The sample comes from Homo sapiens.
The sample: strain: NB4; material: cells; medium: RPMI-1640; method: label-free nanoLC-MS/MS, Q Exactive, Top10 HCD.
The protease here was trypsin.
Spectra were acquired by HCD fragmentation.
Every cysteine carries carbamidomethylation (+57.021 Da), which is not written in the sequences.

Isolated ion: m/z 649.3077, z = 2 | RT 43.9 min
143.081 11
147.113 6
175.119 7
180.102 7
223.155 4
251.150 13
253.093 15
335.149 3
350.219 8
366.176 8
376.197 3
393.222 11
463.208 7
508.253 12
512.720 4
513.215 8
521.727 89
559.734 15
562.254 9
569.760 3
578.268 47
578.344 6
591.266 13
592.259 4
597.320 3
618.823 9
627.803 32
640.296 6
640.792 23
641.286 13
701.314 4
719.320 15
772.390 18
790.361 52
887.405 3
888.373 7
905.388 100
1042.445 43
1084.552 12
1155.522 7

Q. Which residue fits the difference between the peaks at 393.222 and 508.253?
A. Delta = 115.031; match: aspartate (D) (residue mass 115.027).

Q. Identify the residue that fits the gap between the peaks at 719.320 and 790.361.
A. A residue mass of 71.037, that of alanine (A), matches the observed gap of 71.041.

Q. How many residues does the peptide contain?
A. Its length is 10 residues.

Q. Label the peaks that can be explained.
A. 175.12 y1+ +R, 335.15 y2+ +C, 463.21 y3+ +Q, 591.27 y4+ +Q, 719.32 y5+ +Q, 790.36 y6+ +A, 905.39 y7+ +D, 1042.45 y8+ +H, 521.73 y8++, 1155.52 y9+ +L, 578.27 y9++, 143.08 b1+ +(carb)-V, 393.22 b3+ +LH, 508.25 b4+ +D, 562.25 b9++, 512.72 y8-H2O++, 513.22 y8-NH3++, 569.76 y9-NH3++, 640.30 parent-H2O++, 640.79 parent-NH3++, 223.16 internal-LH-CO, 251.15 internal-LH, 253.09 internal-HD, 366.18 internal-LHD

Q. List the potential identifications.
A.
1. (carb)-VLHDAQQQCR - near certain

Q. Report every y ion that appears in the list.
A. y1, y2, y3, y4, y5, y6, y7, y8 and y9.

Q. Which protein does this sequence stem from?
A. 2-hydroxyacyl-CoA lyase 2 (ILVBL, A1L0T0), residues 600 to 609.

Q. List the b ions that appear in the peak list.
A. b1, b3, b4 and b9.

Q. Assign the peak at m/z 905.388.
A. What appears at m/z 905.388 is y7+, namely the last 7 residues (DAQQQCR), charge 1+.